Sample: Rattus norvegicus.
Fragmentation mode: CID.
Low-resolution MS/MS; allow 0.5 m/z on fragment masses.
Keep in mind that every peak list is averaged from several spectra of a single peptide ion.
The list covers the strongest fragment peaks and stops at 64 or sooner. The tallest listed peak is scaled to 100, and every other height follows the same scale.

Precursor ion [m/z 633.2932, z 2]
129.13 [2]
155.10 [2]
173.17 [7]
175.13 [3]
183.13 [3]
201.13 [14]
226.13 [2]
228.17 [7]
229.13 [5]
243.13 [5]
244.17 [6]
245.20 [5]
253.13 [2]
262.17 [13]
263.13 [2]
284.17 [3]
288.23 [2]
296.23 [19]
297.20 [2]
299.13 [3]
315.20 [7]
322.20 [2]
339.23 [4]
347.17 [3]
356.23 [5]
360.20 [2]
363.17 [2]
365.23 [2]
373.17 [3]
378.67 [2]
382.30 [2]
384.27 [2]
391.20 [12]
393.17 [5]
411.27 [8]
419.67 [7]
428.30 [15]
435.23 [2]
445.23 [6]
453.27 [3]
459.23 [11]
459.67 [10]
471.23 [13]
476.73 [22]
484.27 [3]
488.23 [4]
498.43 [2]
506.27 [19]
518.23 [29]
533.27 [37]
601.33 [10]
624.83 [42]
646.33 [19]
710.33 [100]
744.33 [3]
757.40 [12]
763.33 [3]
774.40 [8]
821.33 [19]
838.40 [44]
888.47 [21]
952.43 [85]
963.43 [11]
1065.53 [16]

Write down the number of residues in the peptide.
A total of 11 residues.

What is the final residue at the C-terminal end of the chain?
The residue is arginine (R).

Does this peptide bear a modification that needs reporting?
Yes. Mods: oxidation on M7.

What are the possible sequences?
LSLNQGM[Oxidation]DESR (very strong, 99%)

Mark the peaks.
m/z 710.33: y_6
m/z 952.43: y_8
m/z 838.40: y_7
m/z 533.27: y_9^2
m/z 476.73: y_8^2
m/z 821.33: y_7-NH3
m/z 506.27: y_4
m/z 296.23: b_3-H2O
m/z 1065.53: y_9
m/z 428.30: b_4
m/z 201.13: b_2
m/z 262.17: y_2
m/z 391.20: y_3
m/z 411.27: b_4-NH3
m/z 419.67: y_7^2
m/z 173.17: a_2
m/z 244.17: y_2-H2O
m/z 488.23: y_4-H2O
m/z 373.17: y_3-H2O
m/z 175.13: y_1
m/z 183.13: b_2-H2O

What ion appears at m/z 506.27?
For m/z 506.27, the assignment is y_4: the last 4 residues (DESR), charge 1+.